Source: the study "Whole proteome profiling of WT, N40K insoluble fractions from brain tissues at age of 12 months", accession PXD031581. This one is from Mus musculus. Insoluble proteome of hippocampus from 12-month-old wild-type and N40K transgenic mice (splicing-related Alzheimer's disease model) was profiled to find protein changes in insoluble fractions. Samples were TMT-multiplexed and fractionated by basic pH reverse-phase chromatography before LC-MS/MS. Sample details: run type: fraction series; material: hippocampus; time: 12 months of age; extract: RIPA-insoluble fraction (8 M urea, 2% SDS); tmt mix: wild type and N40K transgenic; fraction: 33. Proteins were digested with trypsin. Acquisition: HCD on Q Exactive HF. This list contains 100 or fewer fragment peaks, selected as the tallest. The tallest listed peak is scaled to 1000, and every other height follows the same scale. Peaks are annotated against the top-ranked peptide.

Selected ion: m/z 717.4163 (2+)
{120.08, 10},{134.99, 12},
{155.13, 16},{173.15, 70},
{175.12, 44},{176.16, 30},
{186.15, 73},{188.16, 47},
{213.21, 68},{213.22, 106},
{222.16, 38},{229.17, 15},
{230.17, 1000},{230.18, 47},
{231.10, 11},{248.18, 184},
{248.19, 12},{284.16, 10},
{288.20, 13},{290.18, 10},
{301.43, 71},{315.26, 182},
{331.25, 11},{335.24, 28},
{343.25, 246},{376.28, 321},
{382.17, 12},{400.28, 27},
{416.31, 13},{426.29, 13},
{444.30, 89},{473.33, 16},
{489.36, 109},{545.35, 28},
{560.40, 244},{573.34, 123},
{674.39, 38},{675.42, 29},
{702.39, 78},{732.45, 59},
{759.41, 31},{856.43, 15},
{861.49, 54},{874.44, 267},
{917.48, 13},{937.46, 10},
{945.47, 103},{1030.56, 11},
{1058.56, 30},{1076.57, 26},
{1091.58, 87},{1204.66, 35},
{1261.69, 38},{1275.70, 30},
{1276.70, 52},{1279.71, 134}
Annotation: 230.17 whole tag, 231.10 internal TE, 315.26 a1, 343.25 b1, 376.28 y1, 416.31 a2, 426.29 b2-H2O, 444.30 b2, 489.36 y2, 545.35 a3, 560.40 y3, 573.34 b3, 674.39 a4, 675.42 y4, 702.39 b4, 732.45 y5, 759.41 b5, 856.43 b6-H2O, 861.49 y6, 874.44 b6, 917.48 a7, 945.47 b7, 1030.56 a8, 1058.56 b8, 1091.58 y8
Top hit: (+229.16)-LTEEGDALK(+229.16)
Assignment confidence: 0.99
PTMs: a TMT 6/10/11-plex tag on the N-terminus and a TMT 6/10/11-plex tag on K9; Elemental formula: C57[13C]8H110N12[15N]2O21; Theoretical neutral mass: 1432.8179 Da; Mass error: +0.1 ppm; Explained intensity: 71%; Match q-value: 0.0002; Source protein: A-kinase anchor protein 12 (Akap12, Q9WTQ5); Location: 1653-1661; Precursor neutral mass: 1432.818 Da